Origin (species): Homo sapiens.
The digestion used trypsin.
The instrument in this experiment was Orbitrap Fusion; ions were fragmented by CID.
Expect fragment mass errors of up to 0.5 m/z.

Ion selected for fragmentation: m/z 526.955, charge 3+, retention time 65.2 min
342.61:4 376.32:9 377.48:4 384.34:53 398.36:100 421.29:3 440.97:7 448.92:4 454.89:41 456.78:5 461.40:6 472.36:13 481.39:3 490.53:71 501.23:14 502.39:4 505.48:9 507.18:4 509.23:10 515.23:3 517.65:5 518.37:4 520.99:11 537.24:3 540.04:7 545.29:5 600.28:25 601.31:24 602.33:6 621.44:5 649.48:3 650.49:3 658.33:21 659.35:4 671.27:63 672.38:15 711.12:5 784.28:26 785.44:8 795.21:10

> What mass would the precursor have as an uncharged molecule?
1577.843 Da [(m/z − 1.00728) × 3].

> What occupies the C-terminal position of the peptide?
The residue is arginine (R).

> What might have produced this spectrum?
#1 [+229.1629]-IEEGHLAVYYR	almost certain, 99%

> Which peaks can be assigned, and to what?
501.23 -> y3 | 600.28 -> y4 | 671.27 -> y5 | 784.28 -> y6 | 461.40 -> y7²⁺ | 472.36 -> b2 | 658.33 -> b4 | 398.36 -> b5²⁺ | 454.89 -> b6²⁺ | 490.53 -> b7²⁺ | 621.44 -> b9²⁺ | 520.99 -> p-H2O³⁺ | 502.39 -> y3 isotope | 659.35 -> b4 isotope | 672.38 -> y5 isotope | 785.44 -> y6 isotope

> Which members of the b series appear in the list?
b2, b4, b5, b6, b7 and b9.